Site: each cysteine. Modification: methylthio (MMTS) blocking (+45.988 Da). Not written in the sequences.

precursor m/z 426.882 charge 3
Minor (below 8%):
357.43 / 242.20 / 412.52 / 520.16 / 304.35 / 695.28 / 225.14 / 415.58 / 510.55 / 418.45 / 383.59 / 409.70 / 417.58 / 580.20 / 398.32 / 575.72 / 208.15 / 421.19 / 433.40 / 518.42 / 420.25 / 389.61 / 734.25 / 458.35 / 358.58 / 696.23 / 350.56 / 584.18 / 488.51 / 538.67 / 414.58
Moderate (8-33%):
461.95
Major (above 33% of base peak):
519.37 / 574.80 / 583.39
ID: IQDVKDFEER
Conf.: 0.99
Mods: none | Chemical formula: C55H87N15O20 | Share of listed intensity explained: 72% | Bond coverage: 6 of 9 | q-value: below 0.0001 | Protein: Thioredoxin domain-containing protein (BEMITA_LOCUS9605, A0A9P0AHP4) | Protein positions: 34-43 | Measured neutral mass: 1277.624 Da | Order taken from the database: D6-E8, E9-R10
Annotated peaks: [(225.14, "b2-NH3"), (242.20, "b2"), (304.35, "y2"), (357.43, "b3"), (358.58, "b3 M+1"), (412.52, "y6^2"), (461.95, "y7^2"), (510.55, "y8-H2O^2"), (519.37, "y8^2"), (583.39, "y9^2"), (695.28, "y5"), (696.23, "y5 M+1")]

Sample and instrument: Source species: Bemisia tabaci. Protease for the digest: trypsin. Instrument for these spectra: LTQ Orbitrap Velos. Low-resolution MS/MS; allow 0.5 m/z on fragment masses.